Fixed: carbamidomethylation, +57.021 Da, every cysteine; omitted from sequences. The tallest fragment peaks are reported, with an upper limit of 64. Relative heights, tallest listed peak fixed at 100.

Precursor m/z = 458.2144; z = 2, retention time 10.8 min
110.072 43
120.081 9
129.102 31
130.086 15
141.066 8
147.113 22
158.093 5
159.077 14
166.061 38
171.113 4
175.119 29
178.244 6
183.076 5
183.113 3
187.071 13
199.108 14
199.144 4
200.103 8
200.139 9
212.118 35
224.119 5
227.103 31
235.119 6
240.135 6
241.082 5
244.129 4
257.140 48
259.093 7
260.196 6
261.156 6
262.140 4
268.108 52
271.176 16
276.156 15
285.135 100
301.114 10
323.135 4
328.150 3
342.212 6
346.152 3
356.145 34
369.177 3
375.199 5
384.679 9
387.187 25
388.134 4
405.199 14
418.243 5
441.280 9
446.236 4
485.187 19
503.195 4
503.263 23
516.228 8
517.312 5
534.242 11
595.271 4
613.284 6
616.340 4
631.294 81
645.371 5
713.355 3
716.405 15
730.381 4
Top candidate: FHPEEEK - secure, 99%
Formula: C41H58N10O14 | Monoisotopic mass: 914.4134 Da | Mass error: +0.9 ppm | Explained intensity: 58% | Bond coverage: 6 of 6 | Observed mass: 914.414 Da
Peak assignments:
110.072  imm(H)
120.081  imm(F)
129.102  y1-H2O
130.086  y1-NH3
147.113  y1
199.108  internal PE-CO
227.103  internal PE
235.119  internal HP
241.082  internal EE-H2O
257.140  a2
259.093  internal EE
276.156  y2
285.135  b2
356.145  internal PEE
384.679  y6++
387.187  y3-H2O
388.134  internal EEE
405.199  y3
485.187  internal PEEE
516.228  y4-H2O
534.242  y4
613.284  y5-H2O
631.294  y5
Another precursor seems to contribute: GENIGANNK, charge 2, m/z 458.73; its peaks: b2 187.071, y2 261.156, b3 301.114, y3 375.199, y4 446.236, y6 616.340, y7 730.381

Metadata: The sample was prepared from Moorella thermoacetica ATCC 39073. The sample: strain: ATCC 39073. The digestion used trypsin. Fragmentation by HCD; spectra measured on Orbitrap Fusion Lumos.